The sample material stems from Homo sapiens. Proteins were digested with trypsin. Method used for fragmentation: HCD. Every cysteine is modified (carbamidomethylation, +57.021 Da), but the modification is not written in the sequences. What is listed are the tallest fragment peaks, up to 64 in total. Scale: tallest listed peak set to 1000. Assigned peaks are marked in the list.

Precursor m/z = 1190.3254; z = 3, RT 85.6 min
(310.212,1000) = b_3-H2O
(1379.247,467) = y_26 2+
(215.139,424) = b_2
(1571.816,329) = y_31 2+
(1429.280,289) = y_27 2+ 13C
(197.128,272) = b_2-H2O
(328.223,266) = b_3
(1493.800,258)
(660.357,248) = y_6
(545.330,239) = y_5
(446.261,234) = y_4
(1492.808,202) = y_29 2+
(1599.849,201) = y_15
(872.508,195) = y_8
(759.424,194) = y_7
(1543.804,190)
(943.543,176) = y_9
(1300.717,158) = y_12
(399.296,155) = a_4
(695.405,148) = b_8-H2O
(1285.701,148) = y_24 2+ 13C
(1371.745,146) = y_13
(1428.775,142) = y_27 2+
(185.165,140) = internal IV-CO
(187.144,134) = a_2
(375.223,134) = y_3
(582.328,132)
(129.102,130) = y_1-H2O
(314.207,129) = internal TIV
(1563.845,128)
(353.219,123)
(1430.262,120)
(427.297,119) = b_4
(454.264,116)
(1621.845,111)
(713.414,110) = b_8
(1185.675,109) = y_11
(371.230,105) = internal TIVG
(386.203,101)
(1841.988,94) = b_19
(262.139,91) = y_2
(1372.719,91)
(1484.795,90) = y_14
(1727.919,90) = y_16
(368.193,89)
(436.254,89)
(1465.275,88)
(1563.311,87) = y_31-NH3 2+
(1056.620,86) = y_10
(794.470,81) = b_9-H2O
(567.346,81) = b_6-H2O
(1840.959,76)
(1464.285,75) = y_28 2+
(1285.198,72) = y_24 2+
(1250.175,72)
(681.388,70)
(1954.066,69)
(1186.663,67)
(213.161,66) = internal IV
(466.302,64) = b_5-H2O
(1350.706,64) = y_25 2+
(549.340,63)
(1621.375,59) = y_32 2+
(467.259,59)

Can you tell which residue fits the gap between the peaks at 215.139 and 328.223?
Gap 113.084: leucine or isoleucine (L/I), residue mass 113.084.

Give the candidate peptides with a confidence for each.
ITIVGTGAVGMACAISILLKDLADELALVDVALDK - 0.99

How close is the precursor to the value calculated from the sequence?
The error is +1.0 ppm relative to the theoretical m/z of 1190.3242.

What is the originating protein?
L-lactate dehydrogenase C chain (LDHC, P07864), residues 23 to 57.

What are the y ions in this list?
y2, y3, y4, y5, y6, y7, y8, y9, y10, y11, y12, y13, y14, y15, y16, y24, y25, y26, y27, y28, y29, y31 and y32.

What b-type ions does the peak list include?
b2, b3, b4, b8 and b19.